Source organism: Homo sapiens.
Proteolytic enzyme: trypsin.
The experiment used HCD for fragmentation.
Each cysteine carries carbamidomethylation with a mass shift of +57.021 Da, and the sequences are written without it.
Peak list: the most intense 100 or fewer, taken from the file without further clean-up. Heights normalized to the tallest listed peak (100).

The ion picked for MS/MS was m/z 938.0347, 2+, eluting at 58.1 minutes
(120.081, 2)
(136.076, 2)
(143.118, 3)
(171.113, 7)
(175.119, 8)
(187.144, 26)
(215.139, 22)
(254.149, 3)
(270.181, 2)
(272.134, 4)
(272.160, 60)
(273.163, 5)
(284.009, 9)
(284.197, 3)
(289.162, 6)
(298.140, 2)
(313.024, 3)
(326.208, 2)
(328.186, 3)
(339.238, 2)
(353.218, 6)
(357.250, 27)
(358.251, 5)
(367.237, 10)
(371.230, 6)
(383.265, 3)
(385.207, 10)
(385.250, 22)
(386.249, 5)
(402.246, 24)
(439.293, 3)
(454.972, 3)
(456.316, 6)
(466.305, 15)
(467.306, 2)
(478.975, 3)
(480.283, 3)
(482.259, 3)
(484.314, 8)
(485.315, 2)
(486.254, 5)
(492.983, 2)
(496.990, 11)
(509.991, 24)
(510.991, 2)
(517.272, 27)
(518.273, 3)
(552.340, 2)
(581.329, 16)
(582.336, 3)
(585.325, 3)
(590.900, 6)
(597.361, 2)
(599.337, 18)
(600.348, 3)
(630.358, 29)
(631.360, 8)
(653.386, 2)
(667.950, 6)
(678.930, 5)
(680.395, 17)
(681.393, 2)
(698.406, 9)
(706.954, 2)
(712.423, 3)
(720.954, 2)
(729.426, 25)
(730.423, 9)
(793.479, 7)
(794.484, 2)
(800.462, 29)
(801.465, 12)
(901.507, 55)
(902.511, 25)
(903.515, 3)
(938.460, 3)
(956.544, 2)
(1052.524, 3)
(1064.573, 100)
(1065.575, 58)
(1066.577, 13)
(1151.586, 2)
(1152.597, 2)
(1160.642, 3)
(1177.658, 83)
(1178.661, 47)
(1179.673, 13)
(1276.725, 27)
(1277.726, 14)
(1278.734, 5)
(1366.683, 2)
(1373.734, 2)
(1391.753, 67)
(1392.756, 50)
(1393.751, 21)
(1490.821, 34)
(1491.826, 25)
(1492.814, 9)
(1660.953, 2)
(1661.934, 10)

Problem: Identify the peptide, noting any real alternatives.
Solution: TLGLVDVLYTAVLDLNR - confident

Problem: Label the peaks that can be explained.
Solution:
136.076  immonium Y
143.118  internal LG-28
171.113  internal LG
175.119  y(1)
187.144  a(2)
215.139  b(2)
254.149  b(3)-18
270.181  internal GLV
272.134  y(2)-17
272.160  b(3)
273.163  b(3)+i
284.197  internal LGL
289.162  y(2)
328.186  internal LVD
367.237  b(4)-18
383.265  internal LGLV
385.207  internal GLVD
402.246  y(3)
456.316  a(5)
466.305  b(5)-18
467.306  b(5)-18+i
484.314  b(5)
485.315  b(5)+i
517.272  y(4)
518.273  y(4)+i
581.329  b(6)-18
582.336  b(6)-18+i
599.337  b(6)
630.358  y(5)
631.360  y(5)+i
680.395  b(7)-18
681.393  b(7)-18+i
698.406  b(7)
729.426  y(6)
730.423  y(6)+i
793.479  b(8)-18
794.484  b(8)-18+i
800.462  y(7)
801.465  y(7)+i
901.507  y(8)
902.511  y(8)+i
903.515  y(8)+2i
956.544  b(9)-18
1064.573  y(9)
1065.575  y(9)+i
1066.577  y(9)+2i
1177.658  y(10)
1178.661  y(10)+i
1179.673  y(10)+2i
1276.725  y(11)
1277.726  y(11)+i
1278.734  y(11)+2i
1373.734  y(12)-18
1391.753  y(12)
1392.756  y(12)+i
1393.751  y(12)+2i
1490.821  y(13)
1491.826  y(13)+i

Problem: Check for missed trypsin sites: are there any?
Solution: No, none.

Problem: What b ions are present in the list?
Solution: b2, b3, b5, b6 and b7.

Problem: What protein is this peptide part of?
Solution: Granule associated Rac and RHOG effector protein 1 (GARRE1, O15063), residues 475 to 491.

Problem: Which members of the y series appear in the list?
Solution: y1, y2, y3, y4, y5, y6, y7, y8, y9, y10, y11, y12 and y13.